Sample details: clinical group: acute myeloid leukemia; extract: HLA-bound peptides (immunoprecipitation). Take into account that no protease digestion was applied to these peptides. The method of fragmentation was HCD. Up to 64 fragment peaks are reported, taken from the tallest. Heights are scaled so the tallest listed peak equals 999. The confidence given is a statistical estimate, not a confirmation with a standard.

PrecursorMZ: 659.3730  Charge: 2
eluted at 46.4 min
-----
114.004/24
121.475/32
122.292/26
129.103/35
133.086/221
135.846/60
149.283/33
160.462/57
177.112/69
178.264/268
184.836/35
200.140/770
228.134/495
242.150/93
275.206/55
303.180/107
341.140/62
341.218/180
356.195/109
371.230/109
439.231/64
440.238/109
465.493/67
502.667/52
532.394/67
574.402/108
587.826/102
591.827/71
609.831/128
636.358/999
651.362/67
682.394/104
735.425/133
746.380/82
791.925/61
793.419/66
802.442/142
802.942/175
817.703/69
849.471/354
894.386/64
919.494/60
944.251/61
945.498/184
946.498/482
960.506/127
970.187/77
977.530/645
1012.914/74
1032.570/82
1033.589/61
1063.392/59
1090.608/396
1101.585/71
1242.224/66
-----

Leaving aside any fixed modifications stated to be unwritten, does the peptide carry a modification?
No modification to report.

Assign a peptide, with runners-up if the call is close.
NIIQNVPVHQR, secure

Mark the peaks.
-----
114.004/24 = unassigned
121.475/32 = unassigned
122.292/26 = unassigned
129.103/35 = unassigned
133.086/221 = unassigned
135.846/60 = unassigned
149.283/33 = unassigned
160.462/57 = unassigned
177.112/69 = unassigned
178.264/268 = unassigned
184.836/35 = unassigned
200.140/770 = a2
228.134/495 = b2
242.150/93 = internal-IQ
275.206/55 = unassigned
303.180/107 = y2
341.140/62 = unassigned
341.218/180 = b3
356.195/109 = internal-IQN
371.230/109 = unassigned
439.231/64 = internal-QNVP
440.238/109 = y3
465.493/67 = unassigned
502.667/52 = unassigned
532.394/67 = unassigned
574.402/108 = unassigned
587.826/102 = unassigned
591.827/71 = unassigned
609.831/128 = unassigned
636.358/999 = y5
651.362/67 = unassigned
682.394/104 = b6
735.425/133 = y6
746.380/82 = unassigned
791.925/61 = unassigned
793.419/66 = unassigned
802.442/142 = unassigned
802.942/175 = unassigned
817.703/69 = unassigned
849.471/354 = y7
894.386/64 = unassigned
919.494/60 = unassigned
944.251/61 = unassigned
945.498/184 = unassigned
946.498/482 = unassigned
960.506/127 = y8-17
970.187/77 = unassigned
977.530/645 = y8
1012.914/74 = unassigned
1032.570/82 = unassigned
1033.589/61 = unassigned
1063.392/59 = unassigned
1090.608/396 = y9
1101.585/71 = unassigned
1242.224/66 = unassigned
-----

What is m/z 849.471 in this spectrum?
m/z 849.471 is due to y7, that is, the last 7 residues (NVPVHQR), charge 1+.

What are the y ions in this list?
y2, y3, y5, y6, y7, y8 and y9.

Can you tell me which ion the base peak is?
It is y5 at m/z 636.358: the last 5 residues (PVHQR), charge 1+.